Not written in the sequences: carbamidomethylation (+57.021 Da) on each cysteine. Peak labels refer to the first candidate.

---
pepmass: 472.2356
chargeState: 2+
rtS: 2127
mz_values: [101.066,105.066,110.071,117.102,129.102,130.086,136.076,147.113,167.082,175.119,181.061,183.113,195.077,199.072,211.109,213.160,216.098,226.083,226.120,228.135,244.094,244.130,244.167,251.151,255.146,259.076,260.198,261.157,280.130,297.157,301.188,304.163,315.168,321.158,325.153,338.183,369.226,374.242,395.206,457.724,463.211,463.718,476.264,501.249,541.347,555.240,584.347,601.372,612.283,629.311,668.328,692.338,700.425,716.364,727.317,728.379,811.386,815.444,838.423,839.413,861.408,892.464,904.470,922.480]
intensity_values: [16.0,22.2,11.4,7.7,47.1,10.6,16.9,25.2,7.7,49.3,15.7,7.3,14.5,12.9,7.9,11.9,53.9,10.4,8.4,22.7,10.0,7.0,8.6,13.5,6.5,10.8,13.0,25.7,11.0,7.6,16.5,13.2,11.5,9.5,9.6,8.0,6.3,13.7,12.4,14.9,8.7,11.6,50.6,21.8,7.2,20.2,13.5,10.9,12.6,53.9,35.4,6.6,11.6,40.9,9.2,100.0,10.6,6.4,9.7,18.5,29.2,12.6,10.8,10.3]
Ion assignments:
175.119  y1+
338.183  y2+
501.249  y3+
629.311  y4+
728.379  y5+
216.098  b2+
315.168  b3+
321.158  y2-NH3+
612.283  y4-NH3+
839.413  y6-NH3+
199.072  b2-NH3+
297.157  b3-H2O+
463.718  prec-NH3++
136.076  immonium Y
Leading candidate: SQVQYYR
Conf.: 0.99
Alternatives: none
PTMs: none | Elemental formula: C42H62N12O13 | Theoretical neutral mass: 942.4559 Da | Error: +0.8 ppm | Share of listed intensity explained: 34% | Cleavages seen: 5 of 6 | Measured neutral mass: 942.457 Da

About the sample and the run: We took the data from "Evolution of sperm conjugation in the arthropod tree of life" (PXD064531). Conditions of this sample: organism: Cuerna striata; material: spermatostyles (pooled from several males); extract: SDS-PAGE gel slice, in-gel tryptic digest; fraction: gel slice 2. Proteins were proteolysed with trypsin. MS/MS acquired on Orbitrap Fusion Lumos.